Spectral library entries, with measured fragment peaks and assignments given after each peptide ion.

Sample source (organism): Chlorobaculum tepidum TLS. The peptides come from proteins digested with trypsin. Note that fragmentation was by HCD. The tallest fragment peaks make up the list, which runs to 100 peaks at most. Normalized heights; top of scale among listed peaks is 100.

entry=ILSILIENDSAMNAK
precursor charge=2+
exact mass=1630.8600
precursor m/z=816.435
m/z,INTENSITY (%),label
184.153,15,
199.180,84,a_2
201.123,47,y_2-NH3
227.175,70,b_2
246.124,24,
263.660,19,
274.119,34,
288.203,46,
296.197,100,b_3-H2O
314.207,85,b_3
330.148,35,
360.933,23,
409.281,57,b_4-H2O
426.468,18,
427.292,32,b_4
443.233,46,
444.236,81,
463.232,23,y_4
471.472,18,
512.928,18,
556.314,26,
557.319,52,
588.562,19,
670.400,30,
671.123,17,
671.199,26,
743.419,40,
780.001,21,
812.390,24,
850.369,21,y_8
892.973,76,
979.413,62,y_9
1022.459,42,
1042.512,28,
1086.462,24,
1092.497,72,y_10
1205.575,38,y_11
1257.593,28,
1405.695,23,y_13
P(correct): 99%

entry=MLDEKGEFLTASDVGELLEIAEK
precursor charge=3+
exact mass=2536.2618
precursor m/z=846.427
m/z,INTENSITY (%),label
183.113,11,
183.149,9,
185.128,10,int(IA)
185.165,8,
187.071,14,int(GE)
187.107,13,
195.088,15,
197.128,16,
199.181,17,int(LL-CO)
200.139,14,
201.123,34,
203.066,12,int(SD)
211.144,9,
217.137,100,a_2
224.392,9,
227.175,39,int(LL)
228.134,10,
233.165,47,int(FL-CO)
240.134,24,
242.114,10,
243.134,30,int(EL)
245.077,12,int(DE)
245.132,28,b_2
256.093,12,int(ASD-H2O)
258.145,28,y_2-H2O
261.159,30,int(FL)
262.998,9,
268.166,9,
274.104,12,int(ASD)
277.119,18,int(EF)
291.584,9,
300.156,27,int(GEL)
314.171,10,int(EIA)
317.219,9,
347.192,49,y_3
351.697,8,
356.111,9,
356.217,24,int(ELL)
360.159,20,b_3
362.208,9,int(FLT)
370.247,10,
373.172,11,int(DEK)
375.149,9,int(TASD)
390.202,11,int(EFL)
447.224,12,int(GEFL)
460.276,54,y_4
462.234,13,int(KGEF)
467.248,10,
518.263,13,
519.275,10,
520.239,10,
542.284,21,
569.239,10,
573.777,15,b_10-H2O++
575.318,10,
576.312,9,
589.321,33,y_5
625.706,10,
671.176,9,
671.328,11,
674.327,12,
676.361,10,
702.404,36,y_6
706.298,10,
783.399,60,
803.362,24,b_7
815.489,31,y_7
902.425,12,
935.129,10,
944.532,18,y_8
947.493,23,
950.427,30,b_8
1001.551,89,y_9
1063.514,25,b_9
1100.622,25,y_10
1146.553,12,b_10-H2O
1164.566,14,b_10
1182.528,11,
1205.618,14,
1302.671,19,y_12
1437.651,16,b_13
P(correct): 99%